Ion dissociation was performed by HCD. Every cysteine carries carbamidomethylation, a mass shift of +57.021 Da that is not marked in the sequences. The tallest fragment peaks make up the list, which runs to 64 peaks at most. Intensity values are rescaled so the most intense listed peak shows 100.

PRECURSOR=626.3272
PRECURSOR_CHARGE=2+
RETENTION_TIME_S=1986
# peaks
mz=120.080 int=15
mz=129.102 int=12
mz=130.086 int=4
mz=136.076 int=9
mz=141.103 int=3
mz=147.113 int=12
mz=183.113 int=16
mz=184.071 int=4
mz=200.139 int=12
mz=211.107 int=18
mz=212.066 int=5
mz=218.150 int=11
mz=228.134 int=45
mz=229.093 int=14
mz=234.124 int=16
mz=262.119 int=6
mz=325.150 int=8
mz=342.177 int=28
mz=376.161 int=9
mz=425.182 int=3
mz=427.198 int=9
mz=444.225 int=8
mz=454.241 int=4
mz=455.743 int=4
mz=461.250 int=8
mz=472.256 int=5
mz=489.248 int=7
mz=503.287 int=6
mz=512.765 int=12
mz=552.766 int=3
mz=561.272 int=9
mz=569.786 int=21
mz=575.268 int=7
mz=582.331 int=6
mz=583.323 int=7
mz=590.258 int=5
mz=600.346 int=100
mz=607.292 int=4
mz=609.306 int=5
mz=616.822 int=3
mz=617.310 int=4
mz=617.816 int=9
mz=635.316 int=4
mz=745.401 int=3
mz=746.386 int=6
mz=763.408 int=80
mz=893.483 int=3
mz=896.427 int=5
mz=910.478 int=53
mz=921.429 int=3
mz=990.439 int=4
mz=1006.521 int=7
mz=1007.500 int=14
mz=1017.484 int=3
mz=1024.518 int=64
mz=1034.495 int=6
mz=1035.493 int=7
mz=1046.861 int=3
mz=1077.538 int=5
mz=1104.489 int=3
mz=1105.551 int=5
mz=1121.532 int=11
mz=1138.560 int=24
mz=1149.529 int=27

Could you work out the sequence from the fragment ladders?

A precursor at m/z 626.3272 with charge 2+ means a neutral mass of 1250.640 Da.

Here is the y series, read from the C-terminus and starting from water plus a proton (19.018):
y1 147.113: +128.095 = K
y2 218.150: +71.037 = A
y4 503.287: +285.137 = a mass that would fit E + R, or V + W
y5 600.346: +97.059 = P
y6 763.408: +163.062 = Y
y7 910.478: +147.070 = F
y8 1024.518: +114.040 = N
y9 1138.560: +114.042 = N
What is left from the last y ion to MH+: 113.09 = L/I

The b series is read from the N-terminus and starts from a proton (1.007):
b2 228.134: +227.127 = a mass that would fit A + R, or L/I + N, or Q + V
b3 342.177: +114.043 = N
b4 489.248: +147.071 = F
b? 1034.495: +545.247 = a stretch that the mass alone does not identify
b? 1105.551: +71.056 = A
From: last b ion; to: whole peptide (MH+ - H2O); difference: 128.09 = K

So far the sequence reads LNNFYP[gap 285.137]AK, with masses in place of the unread parts. L = Leu or Ile.

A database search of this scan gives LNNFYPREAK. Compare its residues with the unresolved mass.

285.137 Da is RE, whose residues add up to 285.144.
Total: 1250.641 Da calculated, 1250.640 Da from the precursor.

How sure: 99%
Fragment ions: 600.346 [y5]; 763.408 [y6]; 1024.518 [y8]; 910.478 [y7]; 228.134 [b2]; 342.177 [b3]; 1138.560 [y9]; 569.786 [y9 2+]; 211.107 [b2-NH3]; 234.124 [internal NF-CO]; 120.080 [F immonium]; 229.093 [internal NN]; 1007.500 [y8-NH3]; 129.102 [y1-H2O]; 147.113 [y1]; 200.139 [a2]; 512.765 [y8 2+]; 1121.532 [y9-NH3]; 218.150 [y2]; 561.272 [y9-NH3 2+]; 617.816 [parent-NH3 2+]; 136.076 [Y immonium]; 376.161 [internal NNF]; 325.150 [b3-NH3]; 461.250 [a4]; 444.225 [b7-H2O 2+]; 1006.521 [y8-H2O]; 489.248 [b4]; 583.323 [y5-NH3]; 1035.493 [b8 isotope]; 1034.495 [b8]; 262.119 [internal NF]; 503.287 [y4]; 746.386 [y6-NH3]; 582.331 [y5-H2O]; 1105.551 [b9]; 454.241 [internal PREA]; 130.086 [y1-NH3]; 455.743 [y7 2+]; 425.182 [internal NFY]; 745.401 [y6-H2O]; 1017.484 [b8-NH3]